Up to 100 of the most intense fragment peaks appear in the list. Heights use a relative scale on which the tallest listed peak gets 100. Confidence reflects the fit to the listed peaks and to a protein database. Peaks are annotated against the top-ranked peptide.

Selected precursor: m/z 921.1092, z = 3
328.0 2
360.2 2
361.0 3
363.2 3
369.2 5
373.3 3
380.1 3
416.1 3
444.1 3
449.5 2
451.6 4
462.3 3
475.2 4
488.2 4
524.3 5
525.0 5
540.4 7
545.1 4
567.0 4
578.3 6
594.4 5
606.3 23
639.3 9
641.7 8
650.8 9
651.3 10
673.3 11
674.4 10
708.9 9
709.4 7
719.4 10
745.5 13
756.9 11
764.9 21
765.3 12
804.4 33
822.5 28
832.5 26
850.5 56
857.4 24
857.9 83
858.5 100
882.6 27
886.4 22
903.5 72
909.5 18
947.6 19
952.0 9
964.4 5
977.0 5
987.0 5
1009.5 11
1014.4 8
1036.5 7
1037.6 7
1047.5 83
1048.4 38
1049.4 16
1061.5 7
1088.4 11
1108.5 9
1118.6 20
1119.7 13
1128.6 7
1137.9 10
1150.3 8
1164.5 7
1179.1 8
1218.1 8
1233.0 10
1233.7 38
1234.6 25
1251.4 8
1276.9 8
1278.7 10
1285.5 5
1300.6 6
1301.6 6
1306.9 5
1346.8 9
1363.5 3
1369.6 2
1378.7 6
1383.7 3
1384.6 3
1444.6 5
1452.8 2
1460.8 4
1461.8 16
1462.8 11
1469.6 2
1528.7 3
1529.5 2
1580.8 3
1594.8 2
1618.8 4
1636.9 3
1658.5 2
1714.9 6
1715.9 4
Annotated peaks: 373.3 [y3], 524.3 [b9++], 540.4 [b5], 650.8 [b12++], 745.5 [y7], 764.9 [b14++], 822.5 [b15++], 857.9 [y17++], 947.6 [y9], 1037.6 [b20++], 1047.5 [b9], 1048.4 [b9 M+1], 1088.4 [b21++], 1118.6 [y11], 1119.7 [y11 M+1], 1137.9 [b22++], 1233.7 [y12], 1234.6 [y12 M+1], 1300.6 [b12], 1301.6 [b12 M+1], 1346.8 [y13], 1461.8 [y14], 1462.8 [y14 M+1], 1528.7 [b14], 1529.5 [b14 M+1], 1714.9 [y17], 1715.9 [y17 M+1]
Shortlist: {"GNRPDFTMQPGVDIN[+0.9840]GNSDGTVDILK": 0.90}
Chemical formula: C116H185N33O43S
Calculated mass: 2760.3025 Da
Precursor mass error: +1.2 ppm
Share of listed intensity explained: 39%
Backbone bonds with an ion: 12 of 25
Protein match: General transcription and DNA repair factor IIH subunit TFB1 (TFB1, P32776)
Organism: Saccharomyces cerevisiae

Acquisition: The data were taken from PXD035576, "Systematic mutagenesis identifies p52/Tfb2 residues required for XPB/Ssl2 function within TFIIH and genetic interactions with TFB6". Sample source (organism): Saccharomyces cerevisiae. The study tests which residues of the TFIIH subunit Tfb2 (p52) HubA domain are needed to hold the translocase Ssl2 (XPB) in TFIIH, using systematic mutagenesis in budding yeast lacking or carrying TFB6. Sample details: material: Rad3-protein A immunoprecipitate (TFIIH) from whole-cell extract; medium: CSM minus leucine; extract: IgG pull-down, TEV elution, trypsin digest. Proteolysis was carried out with trypsin. The mass spectrometer used for acquisition was Orbitrap Eclipse. Fragment masses are of low resolution, good to about 0.5 m/z.